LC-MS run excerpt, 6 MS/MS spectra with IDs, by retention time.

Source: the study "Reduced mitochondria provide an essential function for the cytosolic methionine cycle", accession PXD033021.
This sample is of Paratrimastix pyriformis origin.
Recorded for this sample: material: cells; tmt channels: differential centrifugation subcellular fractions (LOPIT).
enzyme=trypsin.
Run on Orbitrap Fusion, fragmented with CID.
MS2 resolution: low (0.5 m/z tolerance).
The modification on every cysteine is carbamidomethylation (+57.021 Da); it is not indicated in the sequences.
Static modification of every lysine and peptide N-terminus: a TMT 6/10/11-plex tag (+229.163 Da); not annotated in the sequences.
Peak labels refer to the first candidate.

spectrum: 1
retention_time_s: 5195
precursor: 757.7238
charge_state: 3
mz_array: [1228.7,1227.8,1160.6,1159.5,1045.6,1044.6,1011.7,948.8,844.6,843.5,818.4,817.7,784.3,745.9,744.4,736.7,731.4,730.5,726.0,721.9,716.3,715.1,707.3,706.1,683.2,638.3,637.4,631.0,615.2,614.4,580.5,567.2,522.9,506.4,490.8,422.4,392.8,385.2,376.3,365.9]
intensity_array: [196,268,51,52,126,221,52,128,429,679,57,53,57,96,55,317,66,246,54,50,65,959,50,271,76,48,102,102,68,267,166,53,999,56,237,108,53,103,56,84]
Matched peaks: y1 +K = 376.3 | y3 +M[Oxidation]N = 637.4 | y4 +M[Oxidation] = 784.3 | y4++ = 392.8 | y6 +PY = 1044.6 | y6++ = 522.9 | y7 +D = 1159.5 | y7++ = 580.5 | y8++ +T = 631.0 | y10++ +PA = 715.1 | b4 = 730.5 | b4++ = 365.9 | b5 +I = 843.5 | b5++ = 422.4 | b7 +PA = 1011.7 | b7++ = 506.4 | b9 +TD = 1227.8 | b9++ = 614.4 | b11++ +PY = 744.4 | b14++ +M[Oxidation]M[Oxidation]N = 948.8 | y10-H2O++ = 706.1 | y3 isotope = 638.3 | b4 isotope = 731.4 | b5 isotope = 844.6 | y6 isotope = 1045.6 | b9 isotope = 1228.7
Proposed peptide: SHLYIPATDPYM[Oxidation]M[Oxidation]NK (almost certain, 99%)

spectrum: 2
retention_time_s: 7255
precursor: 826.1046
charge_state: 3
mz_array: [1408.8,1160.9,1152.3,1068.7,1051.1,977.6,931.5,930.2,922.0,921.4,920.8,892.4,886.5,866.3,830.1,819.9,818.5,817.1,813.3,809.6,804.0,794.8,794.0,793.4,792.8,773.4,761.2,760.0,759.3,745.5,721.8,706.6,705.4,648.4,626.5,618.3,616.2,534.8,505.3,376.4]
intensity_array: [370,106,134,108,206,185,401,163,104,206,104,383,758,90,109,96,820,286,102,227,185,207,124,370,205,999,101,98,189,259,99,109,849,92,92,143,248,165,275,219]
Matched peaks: y1 +K = 376.4 | y2 +E = 505.3 | y3 +L = 618.3 | y4 +S = 705.4 | y5 +I = 818.5 | y7 +HL = 1068.7 | y7++ = 534.8 | y11++ = 793.4 | y12++ +F = 866.3 | b4 = 616.2 | b5 +E = 745.5 | b6 +F = 892.4 | b10 = 1408.8 | b11++ +H = 773.4 | b12++ +L = 830.1 | b13++ +I = 886.5 | b14++ +S = 930.2 | b16++ +LE = 1051.1 | b15-H2O++ = 977.6 | y6 or y13++ = 931.5
Proposed peptide: ATVDEFPCCVHLISLEK (almost certain, 99%)

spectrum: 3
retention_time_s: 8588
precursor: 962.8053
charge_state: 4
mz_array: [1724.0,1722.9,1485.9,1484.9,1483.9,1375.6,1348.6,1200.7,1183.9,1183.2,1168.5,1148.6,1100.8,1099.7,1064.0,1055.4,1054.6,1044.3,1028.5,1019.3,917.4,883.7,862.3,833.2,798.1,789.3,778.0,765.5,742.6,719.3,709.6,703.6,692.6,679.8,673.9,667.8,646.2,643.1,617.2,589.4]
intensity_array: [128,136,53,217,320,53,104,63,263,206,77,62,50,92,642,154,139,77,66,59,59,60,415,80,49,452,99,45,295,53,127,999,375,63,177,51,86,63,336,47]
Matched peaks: y6 = 719.3 | y10 = 1099.7 | y11 +T = 1200.7 | y14 +PGE = 1483.9 | y14++ = 742.6 | y15++ +A = 778.0 | y17 +PA = 1722.9 | y17++ = 862.3 | b8++ = 643.1 | b9++ +V = 692.6 | b12++ +PIA = 833.2 | b13++ +T = 883.7 | b16++ +TST = 1028.5 | b17++ +A = 1064.0 | b20++ +PAA = 1183.2 | b17-H2O++ = 1054.6 | y10 isotope = 1100.8 | y14 isotope = 1484.9 | y17 isotope = 1724.0
Proposed peptide: KLTTVPSVVPIATTSTAPAAPGETPLGICLVATR (highly likely, 90%)

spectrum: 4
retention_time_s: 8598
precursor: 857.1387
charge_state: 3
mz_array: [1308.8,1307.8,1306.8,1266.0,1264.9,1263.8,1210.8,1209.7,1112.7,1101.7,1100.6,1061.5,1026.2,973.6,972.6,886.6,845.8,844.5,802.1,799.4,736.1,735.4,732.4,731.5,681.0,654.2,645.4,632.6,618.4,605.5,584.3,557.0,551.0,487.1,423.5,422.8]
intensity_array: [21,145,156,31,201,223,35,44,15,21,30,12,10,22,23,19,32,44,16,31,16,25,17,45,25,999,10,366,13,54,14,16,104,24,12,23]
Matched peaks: y12 = 1209.7 | y12++ = 605.5 | y13 +P = 1306.8 | y13++ = 654.2 | y14++ +Y = 735.4 | b4 = 731.5 | b5 +L = 844.5 | b5++ = 422.8 | b6 +Q = 972.6 | b7 +Q = 1100.6 | b7++ = 551.0 | b8 +Y = 1263.8 | b8++ = 632.6 | b4 isotope = 732.4 | b7 isotope = 1101.7 | y12 isotope = 1210.8 | b8 isotope = 1264.9 | y13 isotope = 1307.8
Proposed peptide: ILQFLQQYPPPESPAAQGSLR (almost certain, 99%)

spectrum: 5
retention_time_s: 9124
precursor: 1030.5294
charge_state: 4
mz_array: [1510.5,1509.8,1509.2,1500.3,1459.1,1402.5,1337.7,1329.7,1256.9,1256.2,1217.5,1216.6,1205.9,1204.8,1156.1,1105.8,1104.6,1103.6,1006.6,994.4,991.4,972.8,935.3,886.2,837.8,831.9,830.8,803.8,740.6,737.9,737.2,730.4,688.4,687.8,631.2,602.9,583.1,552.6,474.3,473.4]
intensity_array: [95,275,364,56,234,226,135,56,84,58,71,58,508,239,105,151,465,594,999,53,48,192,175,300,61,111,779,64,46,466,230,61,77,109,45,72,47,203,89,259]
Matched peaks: y2 +PK = 473.4 | y4 +EQ = 730.4 | y6 +FE = 1006.6 | y7 +P = 1103.6 | y7++ = 552.6 | y8 +T = 1204.8 | y8++ = 602.9 | b6++ = 583.1 | b8++ +PI = 687.8 | b9++ +V = 737.9 | b10++ +W = 830.8 | b13++ +PET = 994.4 | b15++ +CY = 1156.1 | b21++ = 1509.2 | y2 isotope = 474.3 | y7 isotope = 1104.6
Proposed peptide: DKDPYSPIVWPETCYVTYELTPFEEQPK (highly likely, 90%)

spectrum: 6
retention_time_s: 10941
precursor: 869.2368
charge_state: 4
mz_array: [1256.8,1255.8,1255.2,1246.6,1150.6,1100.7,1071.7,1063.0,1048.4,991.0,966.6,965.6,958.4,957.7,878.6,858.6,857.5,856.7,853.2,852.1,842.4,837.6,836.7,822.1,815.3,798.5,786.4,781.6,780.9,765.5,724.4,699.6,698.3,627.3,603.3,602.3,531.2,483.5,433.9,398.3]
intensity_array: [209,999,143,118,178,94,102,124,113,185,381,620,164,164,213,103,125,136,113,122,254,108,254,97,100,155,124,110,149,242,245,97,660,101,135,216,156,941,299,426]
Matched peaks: y5 = 531.2 | y6 +A = 602.3 | y7 +Y = 765.5 | y8 +L = 878.6 | y10 +GL = 1048.4 | y19++ = 957.7 | y25++ = 1255.2 | b5 = 627.3 | b6 +A = 698.3 | b9 +PAV = 965.6 | b9++ = 483.5 | y4-H2O = 398.3 | b9 isotope = 966.6
Proposed peptide: SAAPAAPAVPITNGLPLAIDAEVGGLLYADGALR (highly likely, 90%)